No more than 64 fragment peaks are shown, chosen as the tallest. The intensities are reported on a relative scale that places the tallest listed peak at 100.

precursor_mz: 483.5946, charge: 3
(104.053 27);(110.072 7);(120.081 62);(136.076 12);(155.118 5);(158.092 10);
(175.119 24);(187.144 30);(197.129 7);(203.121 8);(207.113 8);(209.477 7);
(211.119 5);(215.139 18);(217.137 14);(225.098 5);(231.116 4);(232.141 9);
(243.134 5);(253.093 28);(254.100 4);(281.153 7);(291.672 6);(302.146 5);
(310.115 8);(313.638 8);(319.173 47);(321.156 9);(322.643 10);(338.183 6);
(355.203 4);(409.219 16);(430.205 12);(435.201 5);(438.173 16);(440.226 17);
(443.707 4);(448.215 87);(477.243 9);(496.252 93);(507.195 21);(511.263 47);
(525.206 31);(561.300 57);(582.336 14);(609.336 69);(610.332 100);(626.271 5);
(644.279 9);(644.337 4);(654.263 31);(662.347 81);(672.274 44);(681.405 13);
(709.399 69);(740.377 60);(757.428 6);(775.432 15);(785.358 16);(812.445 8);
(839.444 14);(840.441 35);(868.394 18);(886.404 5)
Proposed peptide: ARPDAVVMISAYR
Confidence in the match: 0.99
Monoisotopic mass: 1447.7606 Da
Precursor mass error: +1.0 ppm
Explained intensity: 46%
Bond coverage: 9 of 12
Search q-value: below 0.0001
Source protein: ABC transporter permease (H16_A3293, Q0K6K4)
Order not fixed by the main ion series: A1-D4
Peak assignments: 104.053 -> Imm-M | 136.076 -> Imm-Y | 158.092 -> y1-17 | 175.119 -> y1 | 203.121 -> int VM-28 | 211.119 -> b2-17 | 231.116 -> int VM | 321.156 -> y2-17 | 338.183 -> y2 | 355.203 -> b7(2+) | 409.219 -> y3 | 440.226 -> b4 | 496.252 -> y4 | 511.263 -> b5 | 582.336 -> a6 | 609.336 -> y5 | 610.332 -> b6 | 681.405 -> a7 | 709.399 -> b7 | 740.377 -> y6 | 812.445 -> a8 | 839.444 -> y7 | 840.441 -> b8
Probable co-eluting peptide: DHGQSFLTLESGR, charge 3, m/z 482.90; its peaks: 232.141 -> y2 | 253.093 -> b2 | 310.115 -> b3 | 319.173 -> y3 | 438.173 -> b4 | 448.215 -> y4 | 525.206 -> b5 | 561.300 -> y5 | 662.347 -> y6 | 672.274 -> b6 | 775.432 -> y7 | 785.358 -> b7 | 886.404 -> b8

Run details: The origin of the sample is Cupriavidus necator H16. Conditions of this sample: strain: H16 (DSM 428); genome: GCA_000009285.2; material: whole cells; setting: chemostat steady state; medium: minimal medium, ammonium limitation (fructose carbon source); dilution rate: 0.25 per hour. Digestion enzyme: trypsin. Data were collected with HCD fragmentation on Q Exactive HF.